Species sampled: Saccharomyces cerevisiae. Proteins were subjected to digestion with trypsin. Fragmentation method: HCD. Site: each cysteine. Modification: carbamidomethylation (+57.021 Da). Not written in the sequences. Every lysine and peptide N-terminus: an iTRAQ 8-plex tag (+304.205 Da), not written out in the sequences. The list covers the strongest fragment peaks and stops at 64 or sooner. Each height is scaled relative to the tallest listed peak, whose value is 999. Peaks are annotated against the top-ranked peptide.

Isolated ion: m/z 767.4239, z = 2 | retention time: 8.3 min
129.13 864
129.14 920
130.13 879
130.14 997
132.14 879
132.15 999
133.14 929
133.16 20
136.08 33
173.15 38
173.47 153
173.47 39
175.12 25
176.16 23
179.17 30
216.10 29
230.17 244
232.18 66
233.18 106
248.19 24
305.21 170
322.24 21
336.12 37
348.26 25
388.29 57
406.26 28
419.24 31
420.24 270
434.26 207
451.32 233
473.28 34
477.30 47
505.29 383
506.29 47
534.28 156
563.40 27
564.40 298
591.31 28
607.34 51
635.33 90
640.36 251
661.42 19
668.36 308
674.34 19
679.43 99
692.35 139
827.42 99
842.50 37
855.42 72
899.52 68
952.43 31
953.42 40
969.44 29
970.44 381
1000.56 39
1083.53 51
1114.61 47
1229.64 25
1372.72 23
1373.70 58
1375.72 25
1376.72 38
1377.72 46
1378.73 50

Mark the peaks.
m/z 451.32: y1 +K
m/z 564.40: y2 +L
m/z 679.43: y3 +D
m/z 842.50: y4 +Y
m/z 899.52: y5 +G
m/z 1000.56: y6 +T
m/z 1114.61: y7 +N
m/z 420.24: b1 +D
m/z 534.28: b2 +N
m/z 635.33: b3 +T
m/z 692.35: b4 +G
m/z 855.42: b5 +Y
m/z 970.44: b6 +D
m/z 1083.53: b7 +L
m/z 661.42: y3-H2O
m/z 674.34: b4-H2O
m/z 952.43: b6-H2O
m/z 953.42: b6-NH3
m/z 506.29: a2
m/z 607.34: a3
m/z 827.42: a5
m/z 136.08: Imm-Y
m/z 305.21: intact tag

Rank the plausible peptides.
1. DNTGYDLK | firm

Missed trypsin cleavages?
No missed sites.